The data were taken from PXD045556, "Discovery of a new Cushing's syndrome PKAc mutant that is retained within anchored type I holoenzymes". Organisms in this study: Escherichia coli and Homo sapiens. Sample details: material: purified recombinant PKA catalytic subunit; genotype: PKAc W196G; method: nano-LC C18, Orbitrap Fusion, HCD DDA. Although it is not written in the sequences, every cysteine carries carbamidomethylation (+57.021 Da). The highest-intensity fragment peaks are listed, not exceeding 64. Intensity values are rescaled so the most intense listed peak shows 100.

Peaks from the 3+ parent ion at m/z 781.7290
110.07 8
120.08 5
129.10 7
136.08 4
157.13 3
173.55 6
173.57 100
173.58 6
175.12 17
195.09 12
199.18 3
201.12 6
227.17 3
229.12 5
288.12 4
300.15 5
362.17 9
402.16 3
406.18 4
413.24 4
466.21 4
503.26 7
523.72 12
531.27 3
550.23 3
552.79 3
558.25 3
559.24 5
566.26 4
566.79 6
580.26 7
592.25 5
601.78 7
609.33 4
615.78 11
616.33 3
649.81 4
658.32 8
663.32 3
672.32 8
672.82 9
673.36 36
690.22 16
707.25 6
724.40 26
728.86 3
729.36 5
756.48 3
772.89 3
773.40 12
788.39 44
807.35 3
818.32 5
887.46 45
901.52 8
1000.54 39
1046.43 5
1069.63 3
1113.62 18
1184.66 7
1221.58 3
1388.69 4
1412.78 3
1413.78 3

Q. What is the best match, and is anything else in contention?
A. HGT[+79.9663]QGEKLDLALLVDGLQAER
P(correct): 99%

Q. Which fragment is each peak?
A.
* 110.07 = imm. H
* 175.12 = y1
* 195.09 = b2
* 199.18 = internal LL-CO
* 201.12 = internal LD-CO
* 227.17 = internal LL
* 229.12 = internal LD
* 300.15 = internal DLA
* 406.18 = b4-H3PO4
* 413.24 = internal LDLA
* 466.21 = b8++
* 503.26 = y4
* 523.72 = b9++
* 531.27 = b10-H3PO4++
* 566.79 = b11-H3PO4++
* 580.26 = b10++
* 592.25 = b6-H3PO4
* 615.78 = b11++
* 663.32 = b12-H2O++
* 672.32 = b12++
* 672.82 = b12++ iso1
* 673.36 = y6
* 690.22 = b6
* 728.86 = b13++
* 729.36 = b13++ iso1
* 788.39 = y7
* 818.32 = b7
* 887.46 = y8
* 1000.54 = y9
* 1046.43 = b9
* 1113.62 = y10
* 1184.66 = y11
* 1412.78 = y13
* 1413.78 = y13 iso1

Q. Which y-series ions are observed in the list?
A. y1, y4, y6, y7, y8, y9, y10, y11 and y13.

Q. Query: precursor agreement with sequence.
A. Calculation gives m/z 781.7283, hence an error of +0.9 ppm.